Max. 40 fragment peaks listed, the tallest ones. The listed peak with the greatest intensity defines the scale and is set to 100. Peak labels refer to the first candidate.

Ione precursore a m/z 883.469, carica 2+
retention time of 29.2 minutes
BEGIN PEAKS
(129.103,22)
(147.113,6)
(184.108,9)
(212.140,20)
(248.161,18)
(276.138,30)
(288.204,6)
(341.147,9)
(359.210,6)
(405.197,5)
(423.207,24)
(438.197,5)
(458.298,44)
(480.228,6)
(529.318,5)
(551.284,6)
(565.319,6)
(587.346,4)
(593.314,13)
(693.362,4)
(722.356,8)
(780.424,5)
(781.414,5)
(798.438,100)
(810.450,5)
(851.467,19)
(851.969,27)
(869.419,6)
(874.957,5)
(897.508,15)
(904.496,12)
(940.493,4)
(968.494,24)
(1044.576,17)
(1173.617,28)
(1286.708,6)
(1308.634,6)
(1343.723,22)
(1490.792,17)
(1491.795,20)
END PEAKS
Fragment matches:
mz,ion
147.11,y1 +K
248.16,y2 +T
458.30,y4 +PI
587.35,y5 +E
798.44,y7 +PN
897.51,y8 +V
1044.58,y9 +F
1173.62,y10 +E
1286.71,y11 +I
1343.72,y12 +G
1490.79,y13 +F
276.14,b2 +M(+15.99)K
423.21,b3 +F
480.23,b4 +G
593.31,b5 +I
722.36,b6 +E
869.42,b7 +F
968.49,b8 +V
1308.63,b11 +PNE
129.10,y1-18
780.42,y7-18
781.41,y7-17
212.14,b2-64
359.21,b3-64
405.20,b3-18
529.32,b5-64
904.50,b8-64
565.32,a5
940.49,a8
851.47,prec-64^2+
874.96,prec-17^2+
341.15,internal-PNE
438.20,internal-PNEP
551.28,internal-PNEPI
851.97,prec-64^2+ isotope
1491.80,y13 isotope
Call: M(+15.99)KFGIEFVPNEPITK, probability 99%
Modified residues: oxidation on M1
Monoisotopic mass: 1764.9120 Da
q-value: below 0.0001
Taxon: Methanococcus maripaludis
Observed mass: 1764.923 Da
Residues whose order the peaks leave open: M1-K2, P9-N10, P12-I13

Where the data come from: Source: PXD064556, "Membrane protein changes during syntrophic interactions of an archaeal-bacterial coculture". Species in the dataset: Nitratidesulfovibrio vulgaris str. Hildenborough and Methanococcus maripaludis S2. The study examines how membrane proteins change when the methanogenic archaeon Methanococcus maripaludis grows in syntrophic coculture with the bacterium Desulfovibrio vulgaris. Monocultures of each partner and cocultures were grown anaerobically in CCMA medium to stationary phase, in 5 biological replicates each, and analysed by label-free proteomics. Experimental condition: treatment: monoculture; material: whole cells; medium: CCMA medium, anaerobic, 37 °C; time: stationary phase. The digest was prepared with trypsin. MS instrument: Orbitrap Exploris 480 | fragmentation: HCD.